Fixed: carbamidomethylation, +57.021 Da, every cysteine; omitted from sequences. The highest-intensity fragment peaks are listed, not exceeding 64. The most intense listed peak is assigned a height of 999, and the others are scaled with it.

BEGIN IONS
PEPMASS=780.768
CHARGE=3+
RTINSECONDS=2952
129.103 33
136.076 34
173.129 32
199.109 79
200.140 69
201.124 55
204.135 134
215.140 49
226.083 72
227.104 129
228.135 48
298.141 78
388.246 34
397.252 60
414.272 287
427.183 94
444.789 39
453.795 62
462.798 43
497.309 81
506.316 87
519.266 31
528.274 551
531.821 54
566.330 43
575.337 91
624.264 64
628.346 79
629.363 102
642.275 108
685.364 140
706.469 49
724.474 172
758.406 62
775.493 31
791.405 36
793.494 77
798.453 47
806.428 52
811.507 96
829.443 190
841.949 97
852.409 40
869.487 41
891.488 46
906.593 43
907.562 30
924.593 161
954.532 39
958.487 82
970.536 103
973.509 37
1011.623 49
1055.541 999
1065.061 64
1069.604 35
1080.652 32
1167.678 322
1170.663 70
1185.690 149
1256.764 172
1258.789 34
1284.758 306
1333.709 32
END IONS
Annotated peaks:
- 204.135: y2
- 414.272: y4
- 629.363: y6
- 758.406: y7
- 829.443: y8
- 958.487: y9
- 1055.541: y10
- 528.274: y10(2+)
- 129.103: y1-H2O
- 519.266: y10-H2O(2+)
- 298.141: PEA internal
- 427.183: PEAE internal
- 642.275: PEAESQ internal
Assignment: ATGIRIISLSSSVPEAESQPIGK - highly likely, 90%
Molecular formula: C101H174N28O35
Monoisotopic mass: 2339.2696 Da
Bond coverage: 7 of 22
Measured neutral mass: 2339.282 Da
Order not shown by the fragments: A1-V13, S18-Q19, P20-I21, G22-K23

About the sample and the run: The sample was prepared from Homo sapiens. The technique used to fragment the peptides was HCD.